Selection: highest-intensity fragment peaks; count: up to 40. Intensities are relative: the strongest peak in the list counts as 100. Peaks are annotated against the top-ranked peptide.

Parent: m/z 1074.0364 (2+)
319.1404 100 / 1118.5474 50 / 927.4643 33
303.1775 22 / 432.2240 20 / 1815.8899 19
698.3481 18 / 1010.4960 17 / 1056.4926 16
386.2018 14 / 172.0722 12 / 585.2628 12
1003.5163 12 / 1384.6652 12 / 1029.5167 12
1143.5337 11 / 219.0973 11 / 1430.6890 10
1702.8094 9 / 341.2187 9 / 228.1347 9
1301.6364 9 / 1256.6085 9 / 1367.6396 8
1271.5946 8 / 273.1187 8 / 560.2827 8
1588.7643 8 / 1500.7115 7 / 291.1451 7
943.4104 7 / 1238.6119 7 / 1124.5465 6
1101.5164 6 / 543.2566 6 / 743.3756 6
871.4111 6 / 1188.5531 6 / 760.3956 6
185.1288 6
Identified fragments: 219.10 = y2 | 1029.52 = y10 | 172.07 = b2 | 319.14 = b3 | 432.22 = b4 | 560.28 = b5 | 760.40 = b7 | 1003.52 = b9 | 1118.55 = b10 | 1430.69 = b13 | 1588.76 = b15 | 1702.81 = b16 | 1815.89 = b17 | 543.26 = b5-NH3 | 743.38 = b7-NH3 | 1101.52 = b10-NH3 | 1500.71 = b14-NH3 | 291.15 = a3 | 185.13 = LA internal | 228.13 = NL internal | 273.12 = SAN internal | 341.22 = NLL internal | 386.20 = SANL internal | 585.26 = PSQSAN internal
Leading candidate: NGFIQSLKDDPSQSANLLAE, very strong
Modifications: none | Calculated mass: 2146.0542 Da | Matched intensity: 65% | Termini: one end was not made by the enzyme | Stretches of unproven order: N1-G2, S6-L7, K8-D9, P11-Q13, S14-A15, A19-E20

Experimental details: Species sampled: Saccharomyces cerevisiae. The sample: material: cell lysate; extract: GFP-Trap immunoprecipitate. Proteolysis: trypsin. Measured on Q Exactive HF. The peak lists were processed by MaxQuant, which moves fragments of known charge to their 1+ m/z.